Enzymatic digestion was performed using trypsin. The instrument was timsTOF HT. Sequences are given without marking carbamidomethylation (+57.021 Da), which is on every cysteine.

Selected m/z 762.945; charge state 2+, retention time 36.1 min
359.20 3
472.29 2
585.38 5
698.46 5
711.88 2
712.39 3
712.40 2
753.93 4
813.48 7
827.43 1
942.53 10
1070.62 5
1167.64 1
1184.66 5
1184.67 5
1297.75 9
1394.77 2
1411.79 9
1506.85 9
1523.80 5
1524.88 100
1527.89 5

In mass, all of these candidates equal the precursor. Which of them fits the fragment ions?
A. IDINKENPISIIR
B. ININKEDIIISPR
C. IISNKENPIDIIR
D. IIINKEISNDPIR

Result: B, ININKEDIIISPR. Compare the matched b and y ions: 3 for A, 12 for B, 1 for C and 1 for D.

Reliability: very high
Annotated peaks:
| m/z | ion |
|---|---|
| 359.20 | y3 +SPR |
| 472.29 | y4 +I |
| 585.38 | y5 +I |
| 698.46 | y6 +I |
| 813.48 | y7 +D |
| 942.53 | y8 +E |
| 1070.62 | y9 +K |
| 1184.66 | y10 +N |
| 1297.75 | y11 +I |
| 1411.79 | y12 +N |
| 712.40 | b6 |
| 827.43 | b7 +D |
| 1167.64 | y10-NH3 |
| 1394.77 | y12-NH3 |
| 753.93 | precursor-H2O^2 |
| 1524.88 | precursor |